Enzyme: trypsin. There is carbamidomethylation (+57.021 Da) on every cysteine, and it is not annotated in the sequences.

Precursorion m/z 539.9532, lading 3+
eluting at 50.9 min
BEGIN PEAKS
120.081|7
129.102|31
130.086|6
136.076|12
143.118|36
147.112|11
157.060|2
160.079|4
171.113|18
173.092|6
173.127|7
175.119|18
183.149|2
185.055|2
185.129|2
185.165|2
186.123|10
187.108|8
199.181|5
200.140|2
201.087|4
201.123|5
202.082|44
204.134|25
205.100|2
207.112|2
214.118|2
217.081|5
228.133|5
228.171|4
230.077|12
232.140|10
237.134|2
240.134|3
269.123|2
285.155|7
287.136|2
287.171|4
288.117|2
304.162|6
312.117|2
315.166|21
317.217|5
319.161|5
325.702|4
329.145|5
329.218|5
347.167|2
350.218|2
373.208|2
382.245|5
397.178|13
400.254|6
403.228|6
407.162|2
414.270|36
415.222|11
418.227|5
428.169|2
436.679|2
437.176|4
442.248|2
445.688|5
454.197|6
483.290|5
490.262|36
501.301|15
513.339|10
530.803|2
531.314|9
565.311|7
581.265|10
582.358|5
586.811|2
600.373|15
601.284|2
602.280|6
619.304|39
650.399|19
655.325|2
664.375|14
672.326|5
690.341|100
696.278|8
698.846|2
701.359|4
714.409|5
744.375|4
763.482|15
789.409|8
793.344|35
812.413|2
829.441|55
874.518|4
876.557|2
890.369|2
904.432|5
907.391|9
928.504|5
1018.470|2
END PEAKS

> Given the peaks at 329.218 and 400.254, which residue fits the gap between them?
Here the gap is 71.036, a match for alanine (A) with its residue mass of 71.037.

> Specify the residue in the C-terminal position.
R = arginine.

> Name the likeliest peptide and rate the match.
KVTATVNDVAESVER
Est. probability: 99%

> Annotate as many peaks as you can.
175.119: y1 | 228.171: b2 | 287.136: y2-NH3 | 288.117: int(AES) | 304.162: y2 | 315.166: int(TVN) | 329.145: int(VND) | 329.218: b3 | 373.208: int(VTAT) | 382.245: b4-H2O | 400.254: b4 | 403.228: y3 | 415.222: b8++ | 483.290: b5-H2O | 490.262: y4 | 501.301: b5 | 582.358: b6-H2O | 600.373: b6 | 601.284: y5-H2O | 602.280: y5-NH3 | 619.304: y5 | 672.326: y6-H2O | 690.341: y6 | 714.409: b7 | 789.409: y7 | 812.413: b8-NH3 | 829.441: b8 | 904.432: y8 | 928.504: b9 | 1018.470: y9

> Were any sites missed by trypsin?
Yes, 1: after K1.

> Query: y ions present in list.
y1, y2, y3, y4, y5, y6, y7, y8 and y9.

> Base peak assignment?
At m/z 690.341 the ion is y6, which denotes the last 6 residues (AESVER), charge 1+.